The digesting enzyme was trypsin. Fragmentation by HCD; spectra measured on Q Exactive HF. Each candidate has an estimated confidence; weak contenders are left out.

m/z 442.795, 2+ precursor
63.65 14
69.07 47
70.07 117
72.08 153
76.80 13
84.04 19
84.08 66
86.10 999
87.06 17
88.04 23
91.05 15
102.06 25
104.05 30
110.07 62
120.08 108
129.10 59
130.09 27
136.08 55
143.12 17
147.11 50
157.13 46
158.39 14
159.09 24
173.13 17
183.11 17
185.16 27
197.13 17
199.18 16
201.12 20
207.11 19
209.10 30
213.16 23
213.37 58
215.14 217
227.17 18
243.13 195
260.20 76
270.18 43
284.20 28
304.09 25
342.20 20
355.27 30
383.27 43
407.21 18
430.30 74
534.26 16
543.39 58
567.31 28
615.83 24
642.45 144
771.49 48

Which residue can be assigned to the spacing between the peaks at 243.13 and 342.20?
The match is valine (V): gap 99.07, residue mass 99.07.

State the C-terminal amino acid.
Lysine, i.e. K.

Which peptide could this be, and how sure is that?
IEVLGLLK 0.99

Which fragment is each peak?
72.08: imm V
84.04: imm E-H2O
84.08: imm K-NH3
86.10: imm L/I
102.06: imm E
129.10: y1-H2O
130.09: y1-NH3
147.11: y1
185.16: VL-CO internal
199.18: LL-CO internal
213.16: VL internal
215.14: a2
227.17: LL internal
243.13: b2
260.20: y2
270.18: VLG internal
284.20: LGL internal
342.20: b3
355.27: y3-H2O
383.27: VLGL internal
430.30: y4
543.39: y5
642.45: y6
771.49: y7